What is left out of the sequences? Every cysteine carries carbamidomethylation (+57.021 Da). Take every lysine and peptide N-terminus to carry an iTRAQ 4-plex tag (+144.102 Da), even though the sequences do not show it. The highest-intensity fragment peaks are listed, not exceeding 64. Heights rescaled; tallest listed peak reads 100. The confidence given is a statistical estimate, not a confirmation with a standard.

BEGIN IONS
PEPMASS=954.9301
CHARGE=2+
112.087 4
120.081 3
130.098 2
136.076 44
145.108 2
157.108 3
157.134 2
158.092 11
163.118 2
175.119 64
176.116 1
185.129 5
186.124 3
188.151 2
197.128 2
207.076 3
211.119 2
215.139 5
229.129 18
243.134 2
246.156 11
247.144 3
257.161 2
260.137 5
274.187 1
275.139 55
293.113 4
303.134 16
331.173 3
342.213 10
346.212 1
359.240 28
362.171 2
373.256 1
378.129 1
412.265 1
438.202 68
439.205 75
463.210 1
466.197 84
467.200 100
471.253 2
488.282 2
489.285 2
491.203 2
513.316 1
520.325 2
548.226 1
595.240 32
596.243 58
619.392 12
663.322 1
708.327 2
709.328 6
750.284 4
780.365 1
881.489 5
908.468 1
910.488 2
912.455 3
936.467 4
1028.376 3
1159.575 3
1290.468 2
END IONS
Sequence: N(+0.98)ACGSDYDFDVFVVR, 98%
Molecular formula: C81[13C]3H121N20[15N]O28S
Calculated monoisotopic mass: 1907.8482 Da
Precursor error: -1.3 ppm
Backbone bonds with an ion: 11 of 14
Order taken from the database: S5-D6, Y7-D8, F9-D10
Fragment assignments: 112.087 [immonium R-NH3]; 120.081 [immonium F]; 136.076 [immonium Y]; 145.108 [whole tag]; 157.108 [y1-H2O]; 158.092 [y1-NH3]; 175.119 [y1]; 257.161 [y2-NH3]; 260.137 [b1]; 274.187 [y2]; 331.173 [b2]; 346.212 [int(VFV)]; 362.171 [int(FDV)]; 373.256 [y3]; 378.129 [int(DFD)]; 463.210 [a3]; 491.203 [b3]; 520.325 [y4]; 548.226 [b4]; 619.392 [y5]; 750.284 [b6]; 881.489 [y7]; 1028.376 [b8]; 1159.575 [y9]; 1290.468 [b10]

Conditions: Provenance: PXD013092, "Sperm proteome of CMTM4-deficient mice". Biological source: Mus musculus. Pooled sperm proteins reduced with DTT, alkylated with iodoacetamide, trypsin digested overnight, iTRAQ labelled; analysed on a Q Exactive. Proteins were subjected to digestion with trypsin. Data were collected on Q Exactive.